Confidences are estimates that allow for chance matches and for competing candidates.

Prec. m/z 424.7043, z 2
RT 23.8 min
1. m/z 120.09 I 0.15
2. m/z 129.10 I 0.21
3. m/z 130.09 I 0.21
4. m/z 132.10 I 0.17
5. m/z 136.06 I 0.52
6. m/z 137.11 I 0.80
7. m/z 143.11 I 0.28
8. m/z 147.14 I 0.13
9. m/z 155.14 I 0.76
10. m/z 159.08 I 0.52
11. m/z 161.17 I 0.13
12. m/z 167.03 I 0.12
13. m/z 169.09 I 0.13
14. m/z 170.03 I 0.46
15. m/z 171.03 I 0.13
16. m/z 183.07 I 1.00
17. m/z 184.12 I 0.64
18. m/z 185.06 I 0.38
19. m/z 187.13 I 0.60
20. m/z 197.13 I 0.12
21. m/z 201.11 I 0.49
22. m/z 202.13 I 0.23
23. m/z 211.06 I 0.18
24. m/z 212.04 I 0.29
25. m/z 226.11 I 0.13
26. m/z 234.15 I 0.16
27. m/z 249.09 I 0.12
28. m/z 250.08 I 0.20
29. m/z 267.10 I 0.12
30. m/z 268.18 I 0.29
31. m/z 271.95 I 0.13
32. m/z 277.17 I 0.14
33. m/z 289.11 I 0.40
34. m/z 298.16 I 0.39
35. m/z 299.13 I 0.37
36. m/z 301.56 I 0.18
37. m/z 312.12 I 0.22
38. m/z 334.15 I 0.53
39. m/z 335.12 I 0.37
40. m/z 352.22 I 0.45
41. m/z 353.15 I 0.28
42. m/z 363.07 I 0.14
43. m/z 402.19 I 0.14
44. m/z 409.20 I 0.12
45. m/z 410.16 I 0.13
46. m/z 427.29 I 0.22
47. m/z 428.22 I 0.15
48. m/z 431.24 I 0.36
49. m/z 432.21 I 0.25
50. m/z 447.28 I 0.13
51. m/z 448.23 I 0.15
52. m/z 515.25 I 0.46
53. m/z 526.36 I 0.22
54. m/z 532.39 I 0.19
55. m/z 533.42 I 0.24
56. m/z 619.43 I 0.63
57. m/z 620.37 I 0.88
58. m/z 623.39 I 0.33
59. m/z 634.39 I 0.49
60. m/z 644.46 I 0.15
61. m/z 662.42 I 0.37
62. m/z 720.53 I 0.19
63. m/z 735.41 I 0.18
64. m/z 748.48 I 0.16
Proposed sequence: WFSESGK(+8)
Certainty: 99%
Other possibilities: nothing close
Modified residues: a heavy SILAC label on K7 | Chemical formula: C33[13C]6H53N7[15N]2O12 | Error: -1.8 ppm | Cleavages seen: 5 of 6 | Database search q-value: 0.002 | Organism: Homo sapiens | Order not shown by the fragments: E4-S5
Assigned peaks:
120.09  Imm-F
137.11  y(1)-H2O
155.14  y(1)
212.04  y(2)
334.15  b(2)
410.16  y(4)-H2O
428.22  y(4)
515.25  y(5)
662.42  y(6)

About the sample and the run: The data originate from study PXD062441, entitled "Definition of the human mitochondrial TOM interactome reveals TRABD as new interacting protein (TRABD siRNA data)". Derived from Homo sapiens. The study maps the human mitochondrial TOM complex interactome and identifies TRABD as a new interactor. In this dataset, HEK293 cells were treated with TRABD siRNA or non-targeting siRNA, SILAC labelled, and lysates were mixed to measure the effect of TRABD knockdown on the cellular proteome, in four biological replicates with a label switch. Experimental condition: strain: HEK293 Flp-In T-REx; material: whole cell lysate; medium: SILAC DMEM high glucose with 10% dialyzed FBS; time: 72 h after siRNA transfection; silac mix: TRABD siRNA versus non-targeting siRNA. The digest was prepared with trypsin. Recorded with HCD fragmentation (instrument: Orbitrap Ascend). Fragments were measured at unit resolution, so match them within 0.5 m/z.